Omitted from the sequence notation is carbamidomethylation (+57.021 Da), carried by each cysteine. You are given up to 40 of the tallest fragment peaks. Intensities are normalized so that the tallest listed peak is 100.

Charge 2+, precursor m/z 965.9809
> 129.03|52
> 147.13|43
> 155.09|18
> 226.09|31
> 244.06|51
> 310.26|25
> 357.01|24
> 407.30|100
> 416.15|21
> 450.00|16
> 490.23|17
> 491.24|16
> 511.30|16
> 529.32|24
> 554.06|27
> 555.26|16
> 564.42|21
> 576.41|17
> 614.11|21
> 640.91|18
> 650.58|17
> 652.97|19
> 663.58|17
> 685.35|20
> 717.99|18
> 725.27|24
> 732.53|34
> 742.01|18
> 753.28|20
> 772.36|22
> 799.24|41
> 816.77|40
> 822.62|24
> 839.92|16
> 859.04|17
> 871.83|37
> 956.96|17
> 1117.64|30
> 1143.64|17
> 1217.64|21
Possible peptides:
1) ITDKAGEVNYSAQFPYK	0.99
Modifications: none
Error: +0.0 ppm
Backbone bonds with an ion: 7 of 16
Source protein: Yeast cell wall synthesis Kre9/Knh1-like N-terminal domain-containing protein (FOXG_00537, A0A0J9U5T6)
Organism: Fusarium oxysporum
Stretches of unproven order: I1-T2, D3-A5, G6-V8, N9-S11, A12-F14
Marked peaks:
147.13,y(1)
310.26,y(2)
407.30,y(3)
753.28,y(6)
1117.64,y(9)
859.04,y(15)++
529.32,b(5)
129.03,y(1)-H2O
511.30,b(5)-H2O
956.96,precursor-H2O++

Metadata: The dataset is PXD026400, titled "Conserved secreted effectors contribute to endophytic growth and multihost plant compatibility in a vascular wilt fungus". Species: Fusarium oxysporum f. sp. lycopersici 4287. Conditions of this sample: strain: 4287; extract: secreted proteins, 3 kDa cutoff concentrate, in-gel trypsin digest. Proteolysis: trypsin. For these measurements the instrument was LTQ Orbitrap Elite. Fragment m/z values are accurate only to about 0.5.